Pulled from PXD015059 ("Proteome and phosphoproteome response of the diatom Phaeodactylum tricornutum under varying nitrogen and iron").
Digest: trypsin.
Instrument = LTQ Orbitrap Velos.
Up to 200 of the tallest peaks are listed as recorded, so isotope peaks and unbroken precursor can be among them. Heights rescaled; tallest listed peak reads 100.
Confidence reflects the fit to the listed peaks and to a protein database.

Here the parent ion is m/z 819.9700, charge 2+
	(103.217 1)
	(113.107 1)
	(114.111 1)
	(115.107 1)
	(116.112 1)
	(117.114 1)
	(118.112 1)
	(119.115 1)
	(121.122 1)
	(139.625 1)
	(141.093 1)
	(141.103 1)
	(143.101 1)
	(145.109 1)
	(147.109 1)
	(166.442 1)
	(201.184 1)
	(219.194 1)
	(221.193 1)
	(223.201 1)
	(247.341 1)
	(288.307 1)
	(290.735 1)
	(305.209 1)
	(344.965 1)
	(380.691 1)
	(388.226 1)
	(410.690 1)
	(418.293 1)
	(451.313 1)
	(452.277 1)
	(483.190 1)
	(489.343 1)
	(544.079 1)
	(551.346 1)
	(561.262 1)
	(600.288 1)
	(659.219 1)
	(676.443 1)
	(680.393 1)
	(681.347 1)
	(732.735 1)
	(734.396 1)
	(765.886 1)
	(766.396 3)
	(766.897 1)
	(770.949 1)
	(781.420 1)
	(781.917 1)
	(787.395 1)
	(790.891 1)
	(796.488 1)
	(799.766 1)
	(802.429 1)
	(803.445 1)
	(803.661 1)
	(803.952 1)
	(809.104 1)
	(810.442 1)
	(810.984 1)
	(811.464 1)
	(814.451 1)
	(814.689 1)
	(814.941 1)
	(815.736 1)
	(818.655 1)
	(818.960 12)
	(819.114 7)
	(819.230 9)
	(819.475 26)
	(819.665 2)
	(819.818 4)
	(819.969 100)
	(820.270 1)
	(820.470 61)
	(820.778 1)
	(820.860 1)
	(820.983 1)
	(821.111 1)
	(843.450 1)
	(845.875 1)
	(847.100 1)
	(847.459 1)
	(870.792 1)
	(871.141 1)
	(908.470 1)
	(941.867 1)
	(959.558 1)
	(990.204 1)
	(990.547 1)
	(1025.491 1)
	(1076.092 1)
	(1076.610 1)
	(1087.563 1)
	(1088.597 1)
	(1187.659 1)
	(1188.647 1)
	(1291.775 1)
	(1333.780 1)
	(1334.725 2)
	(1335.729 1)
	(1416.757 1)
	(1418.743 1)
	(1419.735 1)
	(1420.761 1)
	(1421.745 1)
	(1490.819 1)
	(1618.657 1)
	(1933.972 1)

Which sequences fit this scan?
[+304.2054]-FVEYPFTK[+304.2054] (confidence 99%)

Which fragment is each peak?
mz,ion
113.107,reporter
114.111,reporter
115.107,reporter
116.112,reporter
117.114,reporter
118.112,reporter
119.115,reporter
121.122,reporter
451.313,y1
452.277,b1
551.346,b2
680.393,b3
796.488,y4
811.464,p-NH3^2
819.969,p^2
820.470,p^2 iso1
843.450,b4
959.558,y5
1087.563,b6
1088.597,y6
1187.659,y7
1188.647,b7